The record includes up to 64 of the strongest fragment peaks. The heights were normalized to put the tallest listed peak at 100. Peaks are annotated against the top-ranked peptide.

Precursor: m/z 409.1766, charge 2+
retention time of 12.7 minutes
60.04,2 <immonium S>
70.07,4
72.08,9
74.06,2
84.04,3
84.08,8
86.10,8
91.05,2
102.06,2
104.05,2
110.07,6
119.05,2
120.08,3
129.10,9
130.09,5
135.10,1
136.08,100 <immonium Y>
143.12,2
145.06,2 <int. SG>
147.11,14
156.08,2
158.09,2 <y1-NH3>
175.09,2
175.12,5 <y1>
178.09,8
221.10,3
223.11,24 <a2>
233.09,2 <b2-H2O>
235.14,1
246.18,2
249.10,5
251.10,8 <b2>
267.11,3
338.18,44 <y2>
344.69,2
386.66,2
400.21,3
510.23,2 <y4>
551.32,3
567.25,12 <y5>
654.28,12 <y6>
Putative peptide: YSGGN[Deamidated]YR
Confidence in the match: near certain, 99%
Elemental formula: C35H48N10O13 | Mass error: -1.9 ppm | Taxon: Homo sapiens | Order taken from the database: G4-N5

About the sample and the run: Sample source (organism): Homo sapiens. Recorded for this sample: strain: K562; treatment: none (nuclear proteome); extract: nuclear extract, FASP digest; method: label-free, SAX fractionation; fraction: SAX pH 8. Cleaved with trypsin. For these spectra the fragmentation method was HCD.